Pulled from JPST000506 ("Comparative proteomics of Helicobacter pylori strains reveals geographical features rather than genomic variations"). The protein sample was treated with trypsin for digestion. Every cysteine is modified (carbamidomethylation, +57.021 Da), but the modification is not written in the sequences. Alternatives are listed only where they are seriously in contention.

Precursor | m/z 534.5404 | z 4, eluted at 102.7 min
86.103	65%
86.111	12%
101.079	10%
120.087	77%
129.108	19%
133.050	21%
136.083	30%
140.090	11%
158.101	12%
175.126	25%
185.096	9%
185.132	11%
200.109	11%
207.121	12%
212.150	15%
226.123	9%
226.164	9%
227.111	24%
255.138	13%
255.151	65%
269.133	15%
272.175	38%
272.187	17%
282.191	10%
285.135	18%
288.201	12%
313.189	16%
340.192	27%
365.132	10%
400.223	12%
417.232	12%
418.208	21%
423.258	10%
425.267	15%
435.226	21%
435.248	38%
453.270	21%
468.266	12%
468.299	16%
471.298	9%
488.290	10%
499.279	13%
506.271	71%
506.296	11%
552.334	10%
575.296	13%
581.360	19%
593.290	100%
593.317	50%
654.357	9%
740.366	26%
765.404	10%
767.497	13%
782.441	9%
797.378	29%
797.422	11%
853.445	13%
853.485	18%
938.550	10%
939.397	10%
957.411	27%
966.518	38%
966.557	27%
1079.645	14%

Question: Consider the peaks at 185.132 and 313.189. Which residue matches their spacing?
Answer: The residue matching the gap of 128.057 is glutamine (Q), residue mass 128.059.

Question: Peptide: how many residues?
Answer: 19 residues in total.

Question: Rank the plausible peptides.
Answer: IAQSVKPEIIVCGFSAYPR
Est. probability: 99%

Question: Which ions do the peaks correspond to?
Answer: b2 185.132 | y2-NH3 255.151 | y2 272.175 | b3 313.189 | internal PEI 340.192 | internal CGF 365.132 | b4 400.223 | y3-NH3 418.208 | y3 435.226 | internal PEII 453.270 | a5 471.298 | b5 499.279 | y4 506.271 | internal PEIIV 552.334 | y5-H2O 575.296 | b11-NH3 2+ 581.360 | y5 593.317 | y6 740.366 | y7 797.378 | b8 853.485 | y8-H2O 939.397 | y8 957.411 | b9 966.557 | b10 1079.645